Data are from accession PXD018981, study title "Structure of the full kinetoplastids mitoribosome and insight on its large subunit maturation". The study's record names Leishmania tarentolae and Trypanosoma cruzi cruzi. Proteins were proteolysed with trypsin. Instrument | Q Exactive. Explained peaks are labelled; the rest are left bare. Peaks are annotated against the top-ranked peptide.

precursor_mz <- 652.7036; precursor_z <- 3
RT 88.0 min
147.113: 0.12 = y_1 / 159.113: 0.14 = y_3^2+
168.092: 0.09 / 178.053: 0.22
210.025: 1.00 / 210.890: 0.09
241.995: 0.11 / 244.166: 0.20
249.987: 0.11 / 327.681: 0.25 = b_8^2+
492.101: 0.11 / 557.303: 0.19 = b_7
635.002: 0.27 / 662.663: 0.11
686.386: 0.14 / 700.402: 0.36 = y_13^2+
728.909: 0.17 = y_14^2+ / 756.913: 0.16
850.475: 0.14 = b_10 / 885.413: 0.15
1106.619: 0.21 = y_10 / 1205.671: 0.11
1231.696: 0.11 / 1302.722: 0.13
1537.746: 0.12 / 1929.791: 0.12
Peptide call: AGKAATGPPVGQEFSKLGLK [strong]
Molecular formula: C88H146N24O26; Theoretical neutral mass: 1955.0840 Da; Backbone bonds with an ion: 6 of 19; Neutral mass: 1955.089 Da; Order not shown by the fragments: A1-T6, P9-V10, G11-L17, G18-L19